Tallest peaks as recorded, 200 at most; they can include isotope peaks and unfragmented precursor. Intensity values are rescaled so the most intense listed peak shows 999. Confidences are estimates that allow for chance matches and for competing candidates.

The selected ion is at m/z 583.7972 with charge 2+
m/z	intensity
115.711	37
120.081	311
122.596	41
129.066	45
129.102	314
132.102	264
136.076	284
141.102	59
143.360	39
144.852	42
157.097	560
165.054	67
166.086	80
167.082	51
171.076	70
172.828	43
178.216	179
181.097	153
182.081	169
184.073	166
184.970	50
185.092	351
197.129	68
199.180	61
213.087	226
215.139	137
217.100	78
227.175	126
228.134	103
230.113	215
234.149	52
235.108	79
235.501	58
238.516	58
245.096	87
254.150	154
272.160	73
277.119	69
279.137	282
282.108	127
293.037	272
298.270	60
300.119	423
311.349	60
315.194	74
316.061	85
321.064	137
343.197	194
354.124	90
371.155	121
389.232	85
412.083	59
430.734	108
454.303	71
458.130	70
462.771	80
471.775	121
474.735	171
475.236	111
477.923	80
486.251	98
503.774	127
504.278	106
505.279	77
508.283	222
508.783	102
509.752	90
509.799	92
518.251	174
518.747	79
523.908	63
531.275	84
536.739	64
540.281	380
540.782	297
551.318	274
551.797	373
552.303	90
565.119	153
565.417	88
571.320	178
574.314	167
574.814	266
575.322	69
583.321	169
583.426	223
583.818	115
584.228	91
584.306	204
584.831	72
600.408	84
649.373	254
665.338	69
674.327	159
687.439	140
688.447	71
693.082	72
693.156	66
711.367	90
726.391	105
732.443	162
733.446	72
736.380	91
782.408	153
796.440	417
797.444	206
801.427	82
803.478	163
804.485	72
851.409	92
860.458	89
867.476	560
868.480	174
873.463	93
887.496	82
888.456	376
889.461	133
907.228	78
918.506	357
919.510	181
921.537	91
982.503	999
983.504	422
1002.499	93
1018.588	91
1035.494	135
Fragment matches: y1 +L (132.102) | y2 +M(ox) (279.137) | y5 +RTL (649.373) | y6 +F (796.440) | y7 +A (867.476) | y8 +D (982.503) | y9 2+ +P (540.281) | b2 +SP (185.092) | b3 +D (300.119) | b4 +A (371.155) | b6 +FR (674.327) | b8 +TL (888.456) | b9 +M(ox) (1035.494) | b9 2+ (518.251) | y2-CH4SO (215.139) | y6-CH4SO (732.443) | y7-CH4SO (803.478) | y8-CH4SO (918.506) | y9-CH4SO 2+ (508.283) | y9-H2O 2+ (531.275) | b2-H2O (167.082) | b3-H2O (282.108) | a2 (157.097) | a8 (860.458) | parent-CH4SO 2+ (551.797) | immonium F (120.081) | y9-CH4SO 2+ 13C (508.783) | y9 2+ 13C (540.782) | parent-CH4SO 2+ 13C (552.303) | y6-CH4SO 13C (733.446) | y6 13C (797.444) | y7-CH4SO 13C (804.485) | y7 13C (868.480) | b8 13C (889.461) | y8-CH4SO 13C (919.510) | y8 13C (983.504)
Best hit: SPDAFRTLM(ox)L, very high, 99%
Calculated mass: 1165.5801 Da
Mass error: -0.3 ppm
Matched intensity: 49%
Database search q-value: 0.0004
From protein: Atrial natriuretic peptide receptor 1 (NPR1, P16066)
Taxon: Homo sapiens
Observed mass: 1165.580 Da

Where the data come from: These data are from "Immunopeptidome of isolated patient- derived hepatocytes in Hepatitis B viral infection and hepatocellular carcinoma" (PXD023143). Source organism: Homo sapiens. Sample conditions: extract: HLA-I bound peptides (immunoprecipitation). The spectra come from peptides that were not subjected to protease digestion. Instrument = Orbitrap Fusion Lumos; fragmentation = HCD.